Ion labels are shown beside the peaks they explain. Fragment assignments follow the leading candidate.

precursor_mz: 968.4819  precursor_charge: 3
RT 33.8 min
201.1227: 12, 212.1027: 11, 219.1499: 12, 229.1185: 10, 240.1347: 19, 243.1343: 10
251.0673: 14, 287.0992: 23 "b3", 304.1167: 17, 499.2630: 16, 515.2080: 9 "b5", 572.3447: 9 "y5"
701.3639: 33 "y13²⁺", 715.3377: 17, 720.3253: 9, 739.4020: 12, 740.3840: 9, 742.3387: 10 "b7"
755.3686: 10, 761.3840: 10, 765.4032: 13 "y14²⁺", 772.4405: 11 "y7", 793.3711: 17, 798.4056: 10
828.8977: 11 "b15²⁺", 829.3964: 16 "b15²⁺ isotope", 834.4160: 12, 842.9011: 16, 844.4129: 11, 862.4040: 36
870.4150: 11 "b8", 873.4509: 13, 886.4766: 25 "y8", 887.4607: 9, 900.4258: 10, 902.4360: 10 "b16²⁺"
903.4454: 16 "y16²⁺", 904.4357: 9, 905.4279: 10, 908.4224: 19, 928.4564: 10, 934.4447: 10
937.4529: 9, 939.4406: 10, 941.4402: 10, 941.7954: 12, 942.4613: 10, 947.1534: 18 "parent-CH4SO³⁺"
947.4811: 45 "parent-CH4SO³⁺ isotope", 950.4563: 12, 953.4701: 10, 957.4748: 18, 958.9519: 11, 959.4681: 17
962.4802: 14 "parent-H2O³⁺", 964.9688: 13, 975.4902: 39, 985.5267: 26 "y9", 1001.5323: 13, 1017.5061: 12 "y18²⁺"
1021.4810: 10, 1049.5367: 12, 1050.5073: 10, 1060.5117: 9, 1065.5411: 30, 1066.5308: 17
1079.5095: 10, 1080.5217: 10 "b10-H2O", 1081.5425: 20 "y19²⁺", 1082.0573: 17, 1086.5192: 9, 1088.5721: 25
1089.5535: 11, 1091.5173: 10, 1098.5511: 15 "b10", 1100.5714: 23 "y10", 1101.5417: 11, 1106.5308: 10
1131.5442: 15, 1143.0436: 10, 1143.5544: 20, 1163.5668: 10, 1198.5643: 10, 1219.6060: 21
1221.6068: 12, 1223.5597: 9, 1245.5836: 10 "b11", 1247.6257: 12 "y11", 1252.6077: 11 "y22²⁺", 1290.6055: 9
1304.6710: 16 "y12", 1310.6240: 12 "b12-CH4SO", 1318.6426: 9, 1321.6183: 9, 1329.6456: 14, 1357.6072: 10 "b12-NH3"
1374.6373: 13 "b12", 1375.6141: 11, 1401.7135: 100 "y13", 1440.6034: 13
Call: NGDLDQVKDIM(+15.99)EKPGFDVNAEILNGR
Assignment confidence: 0.99
Mods: oxidation on M11 | Calculated mass: 2902.4131 Da | Mass error: +3.7 ppm | Cleavages seen: 16 of 25 | Measured neutral mass: 2902.424 Da | Stretches of unproven order: N1-D3, Q6-V7, D9-I10, A20-E21, I22-R26

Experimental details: Biological source: Pocillopora acuta. The sample: material: whole larvae (pool of 10); time: planula larva. Digestion enzyme: trypsin. The peptide ions were fragmented by HCD; the mass spectrometer was Q Exactive HF.